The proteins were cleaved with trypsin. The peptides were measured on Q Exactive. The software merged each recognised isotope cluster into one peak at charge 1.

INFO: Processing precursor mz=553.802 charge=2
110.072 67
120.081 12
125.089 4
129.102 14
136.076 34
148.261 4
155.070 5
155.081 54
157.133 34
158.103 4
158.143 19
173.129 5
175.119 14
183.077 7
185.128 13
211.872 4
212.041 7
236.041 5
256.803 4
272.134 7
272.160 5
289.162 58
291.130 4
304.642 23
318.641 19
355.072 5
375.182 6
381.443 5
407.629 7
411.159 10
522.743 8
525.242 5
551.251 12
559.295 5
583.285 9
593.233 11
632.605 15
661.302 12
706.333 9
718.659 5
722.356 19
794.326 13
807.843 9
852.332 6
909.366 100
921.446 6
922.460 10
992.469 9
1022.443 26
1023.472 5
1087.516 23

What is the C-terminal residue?
The residue is arginine (R).

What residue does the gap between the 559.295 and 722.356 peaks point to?
The gap equals 163.061 and corresponds to tyrosine (Y), which has a residue mass of 163.063.

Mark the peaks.
175.119 = y1; 289.162 = y2; 559.295 = y5; 722.356 = y6; 185.128 = b2; 272.160 = b3; 272.134 = y2-NH3; 157.133 = a2; 136.076 = Imm-Y

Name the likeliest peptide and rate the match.
1. LASIYAAQNR 99%